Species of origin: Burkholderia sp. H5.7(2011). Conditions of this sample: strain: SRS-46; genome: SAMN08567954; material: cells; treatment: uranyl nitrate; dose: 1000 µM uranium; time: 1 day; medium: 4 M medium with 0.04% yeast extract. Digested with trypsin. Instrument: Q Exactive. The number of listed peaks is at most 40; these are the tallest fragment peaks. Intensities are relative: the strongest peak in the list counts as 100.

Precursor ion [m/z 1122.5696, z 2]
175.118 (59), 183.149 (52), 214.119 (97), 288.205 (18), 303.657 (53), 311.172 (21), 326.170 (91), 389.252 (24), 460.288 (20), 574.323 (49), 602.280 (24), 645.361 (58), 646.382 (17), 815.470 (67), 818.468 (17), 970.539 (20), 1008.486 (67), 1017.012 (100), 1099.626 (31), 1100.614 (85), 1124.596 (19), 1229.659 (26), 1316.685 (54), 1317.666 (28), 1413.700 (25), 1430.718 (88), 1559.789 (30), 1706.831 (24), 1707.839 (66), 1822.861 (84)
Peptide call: VNPIDFENSEGNLGLANATLR
Match probability: 0.99
Chemical formula: C96H154N28O34; Calculated mass: 2243.1182 Da; Backbone bonds with an ion: 10 of 20; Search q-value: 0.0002; Measured neutral mass: 2243.125 Da
Explained peaks: y1+ 175.118, y2+ 288.205, y3+ 389.252, y4+ 460.288, y5+ 574.323, y6+ 645.361, y8+ 815.470, y11+ 1099.626, b2+ 214.119, b3+ 311.172, internal PID 326.170, internal PIDFE 602.280